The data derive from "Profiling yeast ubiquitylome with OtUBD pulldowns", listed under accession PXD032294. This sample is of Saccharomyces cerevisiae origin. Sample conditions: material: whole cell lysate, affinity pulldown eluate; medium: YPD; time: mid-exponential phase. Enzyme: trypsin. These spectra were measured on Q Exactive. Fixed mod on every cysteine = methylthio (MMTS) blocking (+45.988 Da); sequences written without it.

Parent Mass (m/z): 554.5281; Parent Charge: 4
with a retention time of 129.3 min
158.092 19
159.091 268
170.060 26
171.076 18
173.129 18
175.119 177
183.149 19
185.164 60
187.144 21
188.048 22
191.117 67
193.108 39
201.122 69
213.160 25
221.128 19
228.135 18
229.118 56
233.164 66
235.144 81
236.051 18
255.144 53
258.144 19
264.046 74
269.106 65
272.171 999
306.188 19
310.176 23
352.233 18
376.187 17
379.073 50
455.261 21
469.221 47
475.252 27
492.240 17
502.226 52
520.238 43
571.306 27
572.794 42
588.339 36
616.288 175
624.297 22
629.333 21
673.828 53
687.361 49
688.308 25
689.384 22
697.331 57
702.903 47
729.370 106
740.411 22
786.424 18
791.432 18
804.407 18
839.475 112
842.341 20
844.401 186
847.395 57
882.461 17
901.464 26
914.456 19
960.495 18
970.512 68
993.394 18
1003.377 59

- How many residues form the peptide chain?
  A total of 18 residues.

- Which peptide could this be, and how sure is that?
  KLQWMVDKDLVGNWDDPR
ID confidence: almost certain, 99%

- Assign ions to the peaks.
  * 158.092 = y(1)-NH3
* 159.091 = imm W
* 175.119 = y(1)
* 185.164 = int(LV-CO)
* 201.122 = int(DL-CO)
* 213.160 = int(LV)
* 229.118 = int(DL)
* 255.144 = y(2)-NH3
* 272.171 = y(2)
* 352.233 = b(3)-H2O
* 502.226 = y(4)
* 572.794 = b(9) 2+
* 629.333 = b(10) 2+
* 687.361 = b(5)
* 688.308 = y(5)
* 786.424 = b(6)
* 842.341 = y(7)-NH3
* 901.464 = b(7)

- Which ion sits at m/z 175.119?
  m/z 175.119, ion y(1), the last residue (R), charge 1+.

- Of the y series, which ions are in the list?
  y1, y2, y4 and y5.

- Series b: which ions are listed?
  b5, b6, b7, b9 and b10.